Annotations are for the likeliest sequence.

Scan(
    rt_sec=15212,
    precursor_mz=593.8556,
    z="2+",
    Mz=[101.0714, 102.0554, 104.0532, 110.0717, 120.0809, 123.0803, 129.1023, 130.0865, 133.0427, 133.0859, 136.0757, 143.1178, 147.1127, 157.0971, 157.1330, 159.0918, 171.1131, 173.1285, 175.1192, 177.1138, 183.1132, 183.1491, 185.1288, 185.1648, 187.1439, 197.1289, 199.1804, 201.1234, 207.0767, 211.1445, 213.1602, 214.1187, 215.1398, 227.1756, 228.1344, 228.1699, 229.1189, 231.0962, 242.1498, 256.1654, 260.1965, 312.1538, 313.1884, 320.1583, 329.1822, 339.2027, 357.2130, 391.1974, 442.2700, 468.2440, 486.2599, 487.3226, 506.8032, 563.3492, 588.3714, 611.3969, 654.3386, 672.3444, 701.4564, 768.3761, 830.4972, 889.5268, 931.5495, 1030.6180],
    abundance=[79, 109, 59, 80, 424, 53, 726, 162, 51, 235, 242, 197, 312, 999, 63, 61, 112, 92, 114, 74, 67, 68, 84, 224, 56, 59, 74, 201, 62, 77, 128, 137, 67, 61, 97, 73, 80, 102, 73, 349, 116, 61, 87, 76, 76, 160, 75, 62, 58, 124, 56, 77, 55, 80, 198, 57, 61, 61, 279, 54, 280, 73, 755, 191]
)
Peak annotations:
147.1127: y1
260.1965: y2
487.3226: y4
588.3714: y5
701.4564: y6
830.4972: y7
931.5495: y8
1030.6180: y9
157.0971: b1
256.1654: b2
357.2130: b3
486.2599: b4
130.0865: y1-NH3
506.8032: y9-H2O++
339.2027: b3-H2O
468.2440: b4-H2O
129.1023: a1
228.1699: a2
173.1285: int VT-CO
183.1132: int VT-H2O
187.1439: int LT-CO
197.1289: int LT-H2O
199.1804: int LI-CO
201.1234: int VT
215.1398: int LT
227.1756: int LI
228.1344: int NL
231.0962: int TE
329.1822: int LTN
102.0554: E immonium
Rank 1: [Carbamyl]-LVTELTNLIK 99%
Modifications: carbamylation on the N-terminus; Calculated mass: 1185.6969 Da; Error: -0.2 ppm; Explained intensity: 63%; Protein: Structural maintenance of chromosomes protein 5 (SMC5, Q8IY18); Residues: 749-758; Taxon: Homo sapiens; Neutral mass: 1185.697 Da; Residues whose order the peaks leave open: N7-L8

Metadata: Sample: Homo sapiens. The sample: material: cell line; strain: 59M. The digest was prepared with trypsin. How were the ions fragmented? By HCD.